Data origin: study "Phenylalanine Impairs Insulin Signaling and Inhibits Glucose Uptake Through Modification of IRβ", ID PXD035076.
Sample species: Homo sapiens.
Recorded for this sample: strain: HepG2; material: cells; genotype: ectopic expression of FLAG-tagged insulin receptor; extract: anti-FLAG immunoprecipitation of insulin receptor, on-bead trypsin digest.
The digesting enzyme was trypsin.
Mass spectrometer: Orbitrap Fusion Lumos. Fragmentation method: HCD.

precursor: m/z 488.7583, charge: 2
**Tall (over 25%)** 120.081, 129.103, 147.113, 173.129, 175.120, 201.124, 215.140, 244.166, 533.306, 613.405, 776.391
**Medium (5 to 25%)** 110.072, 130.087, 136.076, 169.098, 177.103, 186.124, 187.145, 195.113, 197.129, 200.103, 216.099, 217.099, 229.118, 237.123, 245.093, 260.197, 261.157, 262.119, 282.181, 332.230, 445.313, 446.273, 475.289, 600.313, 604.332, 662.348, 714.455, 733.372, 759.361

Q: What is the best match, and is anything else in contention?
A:
  TVNESASLR [99%]

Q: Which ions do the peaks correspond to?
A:
m/z 173.129: a2
m/z 175.120: y1
m/z 201.124: b2
m/z 446.273: y4
m/z 533.306: y5
m/z 662.348: y6
m/z 759.361: y7-NH3
m/z 776.391: y7